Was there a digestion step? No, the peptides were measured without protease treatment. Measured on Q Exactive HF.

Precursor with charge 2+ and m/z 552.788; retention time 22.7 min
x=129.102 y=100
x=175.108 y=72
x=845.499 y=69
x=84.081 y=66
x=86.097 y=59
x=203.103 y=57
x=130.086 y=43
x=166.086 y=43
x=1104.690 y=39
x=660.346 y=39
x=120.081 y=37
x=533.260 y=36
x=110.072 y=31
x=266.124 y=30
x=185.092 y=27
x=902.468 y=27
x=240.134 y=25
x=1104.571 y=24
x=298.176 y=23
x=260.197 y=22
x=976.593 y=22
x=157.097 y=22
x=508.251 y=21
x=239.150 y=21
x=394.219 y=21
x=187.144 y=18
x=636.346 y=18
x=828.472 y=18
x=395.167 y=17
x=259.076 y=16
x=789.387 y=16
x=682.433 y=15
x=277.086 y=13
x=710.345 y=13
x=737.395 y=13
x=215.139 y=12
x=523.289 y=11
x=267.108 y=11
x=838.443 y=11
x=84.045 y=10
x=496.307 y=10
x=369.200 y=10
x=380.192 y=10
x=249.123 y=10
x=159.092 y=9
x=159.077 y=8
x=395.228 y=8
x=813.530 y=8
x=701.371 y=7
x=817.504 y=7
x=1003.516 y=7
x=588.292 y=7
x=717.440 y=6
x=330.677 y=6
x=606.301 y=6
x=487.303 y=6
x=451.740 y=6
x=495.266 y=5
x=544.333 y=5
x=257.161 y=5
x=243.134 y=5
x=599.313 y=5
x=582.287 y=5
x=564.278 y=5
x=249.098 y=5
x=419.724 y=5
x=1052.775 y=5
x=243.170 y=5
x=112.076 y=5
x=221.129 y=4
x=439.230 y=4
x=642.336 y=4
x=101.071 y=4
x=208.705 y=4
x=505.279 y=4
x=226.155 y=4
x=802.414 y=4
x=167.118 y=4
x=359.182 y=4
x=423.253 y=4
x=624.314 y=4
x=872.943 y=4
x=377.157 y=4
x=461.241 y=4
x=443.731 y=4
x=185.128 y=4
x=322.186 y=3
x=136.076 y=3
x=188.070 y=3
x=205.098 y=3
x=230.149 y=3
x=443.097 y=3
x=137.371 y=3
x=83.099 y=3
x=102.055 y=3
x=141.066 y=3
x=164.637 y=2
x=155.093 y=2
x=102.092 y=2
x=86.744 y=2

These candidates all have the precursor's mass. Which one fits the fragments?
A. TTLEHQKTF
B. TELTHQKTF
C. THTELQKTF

Chosen: A (TTLEHQKTF).

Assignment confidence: 0.99
Explained peaks: 84.05 -> Imm-E-H2O; 84.08 -> Imm-K-NH3; 86.10 -> Imm-L/I; 101.07 -> Imm-Q; 102.06 -> Imm-E; 110.07 -> Imm-H; 120.08 -> Imm-F; 166.09 -> y1; 175.11 -> a2; 185.09 -> b2-H2O; 203.10 -> b2; 249.12 -> y2-H2O; 298.18 -> b3-H2O; 330.68 -> y5++; 377.16 -> int(EHQ-H2O); 380.19 -> int(LEH); 394.22 -> int(HQK); 395.17 -> int(EHQ); 395.23 -> y3; 419.72 -> b7++; 451.74 -> y7++; 461.24 -> b8-H2O++; 495.27 -> int(HQKT); 505.28 -> y4-H2O; 508.25 -> int(LEHQ); 523.29 -> y4; 564.28 -> b5-H2O; 582.29 -> b5; 642.34 -> y5-H2O; 660.35 -> y5; 710.35 -> b6; 789.39 -> y6; 838.44 -> b7; 902.47 -> y7; 1003.52 -> y8; 1104.57 -> precursor